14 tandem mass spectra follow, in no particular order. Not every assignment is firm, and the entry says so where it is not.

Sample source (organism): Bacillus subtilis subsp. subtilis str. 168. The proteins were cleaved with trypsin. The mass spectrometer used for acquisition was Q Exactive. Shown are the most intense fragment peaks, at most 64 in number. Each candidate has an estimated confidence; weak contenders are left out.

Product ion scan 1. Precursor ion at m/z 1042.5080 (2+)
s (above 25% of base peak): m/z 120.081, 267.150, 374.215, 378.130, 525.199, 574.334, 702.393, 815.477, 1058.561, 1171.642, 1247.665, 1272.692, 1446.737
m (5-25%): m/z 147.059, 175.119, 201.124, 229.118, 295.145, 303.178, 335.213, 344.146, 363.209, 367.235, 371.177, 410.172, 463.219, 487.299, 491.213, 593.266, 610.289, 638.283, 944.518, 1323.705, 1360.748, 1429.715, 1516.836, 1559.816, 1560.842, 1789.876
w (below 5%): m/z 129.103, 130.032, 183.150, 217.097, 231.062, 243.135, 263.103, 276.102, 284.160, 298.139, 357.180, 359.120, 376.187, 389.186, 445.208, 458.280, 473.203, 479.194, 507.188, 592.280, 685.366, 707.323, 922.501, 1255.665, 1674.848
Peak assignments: 175.12 y1 +R | 303.18 y2 +Q | 374.22 y3 +A | 487.30 y4 +L | 574.33 y5 +S | 702.39 y6 +Q | 815.48 y7 +I | 944.52 y8 +E | 1058.56 y9 +N | 1171.64 y10 +I | 1272.69 y11 +T | 1446.74 y12 +C[+71.0371] | 1559.82 y13 +L | 1674.85 y14 +D | 1789.88 y15 +D | 295.15 b2 +FF | 410.17 b3 +D | 525.20 b4 +D | 638.28 b5 +L | 685.37 y6-17 | 1255.67 y11-17 | 1429.72 y12-17 | 507.19 b4-18 | 267.15 a2 | 610.29 a5 | 201.12 SL internal | 229.12 DL internal | 231.06 DD internal | 243.14 EI internal | 263.10 FD internal | 276.10 C[+71.0371]T internal | 344.15 DDL internal | 357.18 INE internal | 371.18 LC[+71.0371]T-18 internal | 378.13 FDD internal | 389.19 LC[+71.0371]T internal | 491.21 FDDL internal | 120.08 imm. F
Sequences that fit:
1) FFDDLC[+71.0371]TINEIQSLAQR (90%)

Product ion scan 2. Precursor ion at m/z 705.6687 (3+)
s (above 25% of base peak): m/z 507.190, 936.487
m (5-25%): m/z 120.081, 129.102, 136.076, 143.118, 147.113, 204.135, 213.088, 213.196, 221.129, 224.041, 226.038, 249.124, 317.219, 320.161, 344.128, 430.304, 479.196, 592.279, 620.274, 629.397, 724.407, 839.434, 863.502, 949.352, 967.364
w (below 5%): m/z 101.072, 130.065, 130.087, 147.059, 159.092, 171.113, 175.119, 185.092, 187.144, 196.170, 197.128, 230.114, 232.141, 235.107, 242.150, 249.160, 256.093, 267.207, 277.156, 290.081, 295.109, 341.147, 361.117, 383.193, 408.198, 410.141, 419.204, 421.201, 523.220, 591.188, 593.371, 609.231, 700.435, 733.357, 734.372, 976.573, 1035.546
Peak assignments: 147.11 y1 +K | 204.14 y2 +G | 317.22 y3 +L | 430.30 y4 +I | 593.37 y5 +Y | 724.41 y6 +M | 839.43 y7 +D | 936.49 y8 +P | 1035.55 y9 +V | 249.12 b2 +TF | 320.16 b3 +A | 609.23 b5 +C[+71.0371]D | 967.36 b8 +WDG | 129.10 y1-18 | 130.09 y1-17 | 949.35 b8-18 | 221.13 a2 | 143.12 GI-28 internal | 171.11 GI internal | 185.09 PD-28 internal | 197.13 VP internal | 213.09 PD internal | 249.16 YI-28 internal | 277.16 YI internal | 290.08 C[+71.0371]D internal | 295.11 MY internal | 344.13 PDM internal | 361.12 AC[+71.0371]D internal | 408.20 MYI internal | 410.14 DMY internal | 507.19 PDMY internal | 523.22 DMYI internal | 591.19 C[+71.0371]DWD internal | 620.27 PDMYI internal | 733.36 PDMYIL internal | 120.08 imm. F | 136.08 imm. Y | 159.09 imm. W
Sequences that fit:
1) TFAC[+71.0371]DWDGIVPDMYILGK (90%)

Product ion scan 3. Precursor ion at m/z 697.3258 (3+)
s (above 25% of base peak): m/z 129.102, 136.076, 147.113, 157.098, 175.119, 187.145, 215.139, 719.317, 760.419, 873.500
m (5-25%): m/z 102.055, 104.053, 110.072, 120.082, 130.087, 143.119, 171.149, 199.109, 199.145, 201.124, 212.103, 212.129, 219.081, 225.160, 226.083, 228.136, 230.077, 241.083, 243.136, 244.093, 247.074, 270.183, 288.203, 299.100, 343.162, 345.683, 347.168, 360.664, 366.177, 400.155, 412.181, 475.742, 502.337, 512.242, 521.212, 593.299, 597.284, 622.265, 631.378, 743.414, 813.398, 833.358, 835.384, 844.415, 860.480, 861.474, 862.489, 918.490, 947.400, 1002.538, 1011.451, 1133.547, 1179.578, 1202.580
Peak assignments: 175.12 y1 +R | 347.17 y3 +GD | 521.21 y4 +C[+71.0371] | 622.27 y5 +T | 719.32 y6 +P | 833.36 y7 +N | 947.40 y8 +N | 157.10 b2 +GV | 270.18 b3 +L | 129.10 a2 | 343.16 LND internal | 104.05 imm. M
Sequences that fit:
1) GVLNDSIVVDMNNPTC[+71.0371]GDR (90%)

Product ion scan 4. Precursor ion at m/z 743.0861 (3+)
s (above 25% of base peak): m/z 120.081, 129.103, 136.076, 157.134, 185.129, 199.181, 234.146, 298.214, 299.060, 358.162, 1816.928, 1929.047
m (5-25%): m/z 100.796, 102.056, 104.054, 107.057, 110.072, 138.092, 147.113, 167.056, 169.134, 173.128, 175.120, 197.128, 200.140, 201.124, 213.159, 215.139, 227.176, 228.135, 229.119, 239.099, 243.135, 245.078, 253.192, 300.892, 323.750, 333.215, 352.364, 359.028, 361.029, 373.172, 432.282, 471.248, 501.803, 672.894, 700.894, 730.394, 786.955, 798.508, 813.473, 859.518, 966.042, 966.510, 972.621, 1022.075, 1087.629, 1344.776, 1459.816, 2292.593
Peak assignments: 147.11 y1 +K | 234.15 y2 +S | 333.22 y3 +V | 432.28 y4 +V | 859.52 y8 | 972.62 y9 +I | 1087.63 y10 +D | 1344.78 y13 +SGL | 672.89 y13(2+) | 1459.82 y14 +D | 730.39 y14(2+) | 786.96 y15(2+) +I | 1816.93 y17 +DE | 1022.08 y19(2+) +IL | 185.13 b2 +IA | 298.21 b3 +I | 129.10 y1-18 | 157.13 a2 | 199.18 IL-28 internal | 201.12 LD-28 internal | 215.14 EI-28 internal | 227.18 IL internal | 229.12 LD internal | 243.14 EI internal | 245.08 DE internal | 358.16 LDE internal | 373.17 IDSG internal | 471.25 ILDE internal | 102.06 imm. E
Sequences that fit:
1) IAILDEIDSGLDIDALKVVSK (99%)
Stretches of unproven order: I1-A2, D5-E6, S9-L11, D14-K17

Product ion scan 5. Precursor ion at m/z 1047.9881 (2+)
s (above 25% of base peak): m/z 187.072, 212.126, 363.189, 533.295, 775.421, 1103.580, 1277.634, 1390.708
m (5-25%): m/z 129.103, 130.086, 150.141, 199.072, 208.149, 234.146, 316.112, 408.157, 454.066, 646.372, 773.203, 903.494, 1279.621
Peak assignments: 234.15 y2 +SK | 363.19 y3 +E | 533.30 y5 +GI | 646.37 y6 +L | 775.42 y7 +E | 903.49 y8 +Q | 1103.58 y10 +SL | 1277.63 y11 +C[+71.0371] | 1390.71 y12 +I | 187.07 b2 +GE | 316.11 b3 +E | 129.10 y1-18 | 130.09 y1-17
Sequences that fit:
1) GEESNGMIC[+71.0371]SLQELGIESK (90%)

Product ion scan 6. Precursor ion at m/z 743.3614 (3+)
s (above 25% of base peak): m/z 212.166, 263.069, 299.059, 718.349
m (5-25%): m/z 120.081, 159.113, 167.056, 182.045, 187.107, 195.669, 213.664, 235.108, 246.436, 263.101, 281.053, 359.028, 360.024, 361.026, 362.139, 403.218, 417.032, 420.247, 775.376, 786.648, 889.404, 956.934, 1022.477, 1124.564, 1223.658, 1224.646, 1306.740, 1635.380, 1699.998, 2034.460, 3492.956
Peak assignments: 718.35 y14(2+) | 235.11 b2 +FS | 775.38 b8-18 | 120.08 imm. F
Sequences that fit:
1) FSGGETLTYGLDQDGVGISPSK (60%)
2) something else (40%)

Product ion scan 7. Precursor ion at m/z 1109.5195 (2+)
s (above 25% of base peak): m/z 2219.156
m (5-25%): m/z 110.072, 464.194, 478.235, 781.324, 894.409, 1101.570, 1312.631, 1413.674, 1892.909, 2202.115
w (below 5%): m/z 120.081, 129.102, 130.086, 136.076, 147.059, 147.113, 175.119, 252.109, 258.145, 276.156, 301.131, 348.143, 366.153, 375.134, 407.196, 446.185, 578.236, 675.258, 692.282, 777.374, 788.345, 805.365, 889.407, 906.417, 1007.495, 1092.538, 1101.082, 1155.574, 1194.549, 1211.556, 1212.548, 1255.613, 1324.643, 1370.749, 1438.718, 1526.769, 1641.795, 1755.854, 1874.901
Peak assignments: 147.11 y1 +K | 276.16 y2 +E | 407.20 y3 +M | 478.24 y4 +A | 781.32 y6 +C[+71.0371]E | 894.41 y7 +L | 1007.50 y8 +I | 1255.61 y10 +TF | 1312.63 y11 +G | 1413.67 y12 +T | 1526.77 y13 +L | 464.19 b3 +YYH | 578.24 b4 +N | 692.28 b5 +N | 805.37 b6 +L | 906.42 b7 +T | 1211.56 b10 +GTF | 1324.64 b11 +I | 129.10 y1-18 | 130.09 y1-17 | 258.15 y2-18 | 1874.90 y16-17 | 446.19 b3-18 | 675.26 b5-17 | 788.35 b6-17 | 777.37 a6 | 366.15 HNN internal | 375.13 C[+71.0371]EA internal | 110.07 imm. H | 120.08 imm. F | 136.08 imm. Y
Sequences that fit:
1) YYHNNLTGTFILC[+71.0371]EAMEK (90%)

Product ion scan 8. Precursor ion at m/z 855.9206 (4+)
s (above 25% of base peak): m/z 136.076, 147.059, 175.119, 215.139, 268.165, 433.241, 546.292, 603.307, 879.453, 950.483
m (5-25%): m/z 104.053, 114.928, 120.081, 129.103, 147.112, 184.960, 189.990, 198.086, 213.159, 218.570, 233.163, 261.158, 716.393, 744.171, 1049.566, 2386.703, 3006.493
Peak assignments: 175.12 y1 +R | 546.29 y4 +ELE | 603.31 y5 +G | 716.39 y6 +I | 879.45 y7 +Y | 950.48 y8 +A | 1049.57 y9 +V | 433.24 b4 | 268.17 b3-18 | 215.14 TL internal | 233.16 LF-28 internal | 261.16 LF internal | 104.05 imm. M | 120.08 imm. F | 136.08 imm. Y
Sequences that fit:
1) ATLFIQSEVPAHAQAGWMMQC[+71.0371]VAYIGELER (90%)

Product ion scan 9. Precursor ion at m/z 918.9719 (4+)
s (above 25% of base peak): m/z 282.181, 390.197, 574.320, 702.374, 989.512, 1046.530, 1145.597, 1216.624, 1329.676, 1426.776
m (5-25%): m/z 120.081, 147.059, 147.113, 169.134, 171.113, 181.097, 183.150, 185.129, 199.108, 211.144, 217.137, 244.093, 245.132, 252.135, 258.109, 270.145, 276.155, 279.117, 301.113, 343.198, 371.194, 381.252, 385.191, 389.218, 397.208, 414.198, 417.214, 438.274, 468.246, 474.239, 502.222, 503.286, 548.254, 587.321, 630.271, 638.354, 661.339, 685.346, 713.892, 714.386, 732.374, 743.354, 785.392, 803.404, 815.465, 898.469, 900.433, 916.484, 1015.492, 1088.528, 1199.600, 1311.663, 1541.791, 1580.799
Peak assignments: 147.11 y1 +K | 276.16 y2 +E | 390.20 y3 +N | 503.29 y4 +L | 574.32 y5 +A | 702.37 y6 +Q | 815.47 y7 +L | 989.51 y8 +C[+71.0371] | 1046.53 y9 +G | 1145.60 y10 +V | 1216.62 y11 +A | 1426.78 y13 +PI | 713.89 y13(2+) | 1541.79 y14 +D | 245.13 b2 +LM | 474.24 b5 +SAA | 587.32 b6 +I | 803.40 b8 +DT | 916.48 b9 +L | 1088.53 b11 +GD | 1329.68 b13 +QL | 685.35 y6-17 | 1199.60 y11-17 | 385.19 b4-18 | 785.39 b8-18 | 898.47 b9-18 | 1311.66 b13-18 | 1580.80 b16-18 | 217.14 a2 | 171.11 LG internal | 181.10 PT-18 internal | 183.15 LP-28 internal | 185.13 AI internal | 199.11 PT internal | 211.14 LP internal | 244.09 DQ internal | 252.14 PTA-18 internal | 258.11 AAD internal | 270.15 PTA internal | 279.12 FM internal | 282.18 PIA internal | 301.11 GDQ internal | 343.20 SAAI internal | 371.19 AAID internal | 381.25 PIAV internal | 397.21 ADPI internal | 414.20 LGDQ internal | 417.21 PTAF internal | 438.27 PIAVG internal | 548.25 PTAFM internal | 661.34 PTAFMI internal | 120.08 imm. F
Sequences that fit:
1) LMSAAIDTLGDQLPTAFMIAADPIAVGC[+71.0371]LQALNEK (90%)

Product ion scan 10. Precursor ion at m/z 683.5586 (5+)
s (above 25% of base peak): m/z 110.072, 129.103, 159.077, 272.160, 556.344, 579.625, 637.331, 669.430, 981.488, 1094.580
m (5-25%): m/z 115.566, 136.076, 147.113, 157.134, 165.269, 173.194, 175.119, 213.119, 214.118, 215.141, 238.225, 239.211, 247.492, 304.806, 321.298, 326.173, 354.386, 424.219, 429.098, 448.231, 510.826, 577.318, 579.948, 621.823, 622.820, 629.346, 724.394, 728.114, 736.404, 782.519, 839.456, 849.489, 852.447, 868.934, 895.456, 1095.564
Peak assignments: 175.12 y1 +R | 629.35 y5 | 895.46 y7 +HE | 448.23 y7(2+) | 621.82 y10(2+) +LSF | 868.93 y15(2+) | 579.63 y15(3+) | 556.34 b5 | 669.43 b6 +L | 782.52 b7 +I | 839.46 b16(2+) | 272.16 ALS internal | 110.07 imm. H
Sequences that fit:
1) KVTNLLIVVSTHGEGEPPDNALSFHEFLHGR (90%)
Stretches of unproven order: K1-L5, V8-E16, P17-A21, L22-F24, H25-E26, F27-G30

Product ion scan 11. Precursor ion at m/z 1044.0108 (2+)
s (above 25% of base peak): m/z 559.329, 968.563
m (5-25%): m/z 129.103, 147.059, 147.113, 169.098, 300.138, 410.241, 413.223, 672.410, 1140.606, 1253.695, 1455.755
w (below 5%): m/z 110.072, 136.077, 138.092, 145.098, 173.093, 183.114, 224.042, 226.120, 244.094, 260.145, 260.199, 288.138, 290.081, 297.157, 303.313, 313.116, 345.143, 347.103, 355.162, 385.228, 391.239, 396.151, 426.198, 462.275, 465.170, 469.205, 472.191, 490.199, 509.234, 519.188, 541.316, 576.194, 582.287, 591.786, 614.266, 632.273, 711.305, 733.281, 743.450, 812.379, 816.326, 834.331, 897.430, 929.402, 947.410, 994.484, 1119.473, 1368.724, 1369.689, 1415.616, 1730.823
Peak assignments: 147.11 y1 +K | 260.20 y2 +I | 391.24 y3 +M | 462.28 y4 +A | 559.33 y5 +P | 672.41 y6 +I | 743.45 y7 +A | 968.56 y9 +PQ | 1140.61 y11 +GD | 1253.70 y12 +I | 1368.72 y13 +D | 1455.76 y14 +S | 173.09 b2 +TA | 345.14 b4 +GD | 519.19 b5 +C[+71.0371] | 632.27 b6 +L | 834.33 b8 +SD | 947.41 b9 +I | 1119.47 b11 +GD | 1415.62 b14 +PQA | 129.10 y1-18 | 614.27 b6-18 | 816.33 b8-18 | 929.40 b9-18 | 145.10 a2 | 169.10 PA internal | 226.12 PQ internal | 244.09 AGD internal | 260.15 C[+71.0371]L-28 internal | 288.14 C[+71.0371]L internal | 290.08 DC[+71.0371] internal | 297.16 PQA internal | 300.14 PAM internal | 347.10 GDC[+71.0371] internal | 410.24 PQAI internal | 413.22 IPAM internal | 490.20 DC[+71.0371]LS internal
Sequences that fit:
1) TAGDC[+71.0371]LSDIGDPQAIPAMIK (90%)

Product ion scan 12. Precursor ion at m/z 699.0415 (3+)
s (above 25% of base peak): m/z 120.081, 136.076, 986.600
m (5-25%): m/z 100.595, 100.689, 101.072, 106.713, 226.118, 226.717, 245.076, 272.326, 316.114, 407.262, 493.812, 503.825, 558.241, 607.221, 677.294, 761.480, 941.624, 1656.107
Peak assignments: 407.26 y3 +FLK | 761.48 y6 +LIQ | 986.60 y8 +PQ | 493.81 y8(2+) | 558.24 b5 | 226.12 PQ internal | 245.08 DE internal | 316.11 DEA internal | 101.07 imm. Q | 120.08 imm. F | 136.08 imm. Y
Sequences that fit:
1) EIDEAIQFYPQLIQFLK (90%)
Stretches of unproven order: E1-A5, I6-Y9, P10-Q11, L12-Q14, F15-K17

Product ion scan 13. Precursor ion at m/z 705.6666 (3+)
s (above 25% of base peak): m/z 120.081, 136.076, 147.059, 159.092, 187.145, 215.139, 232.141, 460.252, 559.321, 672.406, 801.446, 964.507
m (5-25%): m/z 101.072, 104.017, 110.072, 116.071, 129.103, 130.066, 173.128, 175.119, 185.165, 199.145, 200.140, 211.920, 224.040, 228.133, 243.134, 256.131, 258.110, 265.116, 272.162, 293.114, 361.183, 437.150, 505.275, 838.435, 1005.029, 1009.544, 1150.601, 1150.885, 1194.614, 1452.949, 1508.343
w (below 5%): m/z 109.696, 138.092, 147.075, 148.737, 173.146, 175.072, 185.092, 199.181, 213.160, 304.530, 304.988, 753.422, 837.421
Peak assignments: 175.12 y1 +R | 232.14 y2 +G | 361.18 y3 +E | 460.25 y4 +V | 559.32 y5 +V | 672.41 y6 +L | 801.45 y7 +E | 964.51 y8 +Y | 1150.60 y9 +W | 175.07 b2 +SS | 256.13 b3-18 | 147.08 a2 | 185.09 PS internal | 185.17 LV-28 internal | 199.15 VV internal | 213.16 LV internal | 215.14 EL-28 internal | 243.13 EL internal | 293.11 YE internal | 437.15 C[+71.0371]FD internal | 120.08 imm. F | 136.08 imm. Y | 159.09 imm. W
Sequences that fit:
1) SSVC[+71.0371]FDAPSWYELVVEGR (90%)

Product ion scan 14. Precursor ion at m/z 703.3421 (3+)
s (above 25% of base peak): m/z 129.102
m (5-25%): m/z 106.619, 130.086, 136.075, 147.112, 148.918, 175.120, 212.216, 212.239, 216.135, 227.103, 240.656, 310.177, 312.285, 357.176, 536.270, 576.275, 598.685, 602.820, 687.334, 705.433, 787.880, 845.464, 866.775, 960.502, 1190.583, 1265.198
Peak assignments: 147.11 y1 +K | 310.18 y2 +Y | 536.27 y4 +PE | 129.10 y1-18 | 130.09 y1-17 | 136.08 imm. Y
Sequences that fit:
1) KAQEEADRVLTDDTPEYK (60%)
2) something else (40%)